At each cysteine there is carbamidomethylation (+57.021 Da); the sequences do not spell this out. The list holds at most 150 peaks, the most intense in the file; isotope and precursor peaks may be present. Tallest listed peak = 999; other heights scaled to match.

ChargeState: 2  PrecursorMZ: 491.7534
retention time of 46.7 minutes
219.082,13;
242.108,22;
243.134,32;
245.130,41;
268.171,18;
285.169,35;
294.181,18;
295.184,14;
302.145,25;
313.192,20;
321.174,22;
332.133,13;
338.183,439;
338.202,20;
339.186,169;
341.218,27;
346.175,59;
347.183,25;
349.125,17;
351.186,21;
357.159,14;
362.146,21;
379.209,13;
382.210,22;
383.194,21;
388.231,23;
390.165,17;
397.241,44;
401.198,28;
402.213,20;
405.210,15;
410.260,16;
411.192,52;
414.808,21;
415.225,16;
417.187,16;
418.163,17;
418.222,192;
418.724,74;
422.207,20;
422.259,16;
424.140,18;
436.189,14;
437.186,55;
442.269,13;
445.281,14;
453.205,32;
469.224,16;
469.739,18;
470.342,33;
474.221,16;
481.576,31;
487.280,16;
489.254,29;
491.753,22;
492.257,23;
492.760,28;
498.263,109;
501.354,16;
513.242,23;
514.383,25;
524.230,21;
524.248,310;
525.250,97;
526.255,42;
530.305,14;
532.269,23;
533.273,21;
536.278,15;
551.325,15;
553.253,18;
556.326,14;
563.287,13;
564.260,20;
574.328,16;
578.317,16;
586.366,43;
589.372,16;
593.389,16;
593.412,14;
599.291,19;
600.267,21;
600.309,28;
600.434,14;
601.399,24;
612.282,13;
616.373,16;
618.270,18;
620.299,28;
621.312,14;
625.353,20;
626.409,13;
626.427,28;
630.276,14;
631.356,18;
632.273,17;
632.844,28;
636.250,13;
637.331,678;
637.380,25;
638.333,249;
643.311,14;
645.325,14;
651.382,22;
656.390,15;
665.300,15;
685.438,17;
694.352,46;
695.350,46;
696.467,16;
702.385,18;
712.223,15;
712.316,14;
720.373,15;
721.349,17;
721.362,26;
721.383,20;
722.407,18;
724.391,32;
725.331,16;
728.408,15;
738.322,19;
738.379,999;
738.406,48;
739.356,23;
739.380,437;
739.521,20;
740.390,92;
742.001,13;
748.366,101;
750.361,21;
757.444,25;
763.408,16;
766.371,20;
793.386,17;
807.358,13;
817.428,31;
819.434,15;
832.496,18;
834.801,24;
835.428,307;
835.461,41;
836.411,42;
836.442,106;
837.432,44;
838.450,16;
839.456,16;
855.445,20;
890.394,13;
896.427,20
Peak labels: y6 = 738.379, y5 = 637.331, y2 = 338.183, y6 isotope = 739.380, y4 = 524.248, y7 = 835.428, y5 isotope = 638.333, y7²⁺ = 418.222, y2 isotope = 339.186, y4 isotope = 525.250, y7²⁺ isotope = 418.724, b3 = 346.175, y4 2nd isotope = 526.255, b2 = 245.130, y3 = 453.205, y7-H2O = 817.428, parent²⁺ 2nd isotope = 492.760, y5-NH3 = 620.299, parent²⁺ isotope = 492.257, parent²⁺ = 491.753, y6-NH3 = 721.349, y6-H2O = 720.373, b5 = 530.305, y3-NH3 = 436.189, b6 = 645.325
First choice: FPTLADYR (99%)
Calculated monoisotopic mass: 981.4920 Da
Error: +0.3 ppm
Matched intensity: 59%
Cleavages seen: 6 of 7
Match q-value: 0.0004

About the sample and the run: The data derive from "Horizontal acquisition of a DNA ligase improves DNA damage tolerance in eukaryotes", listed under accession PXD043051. Derived from Adineta vaga. Sample details: material: whole animal soluble protein extract. The proteins underwent trypsin digestion. Source instrument: timsTOF Pro.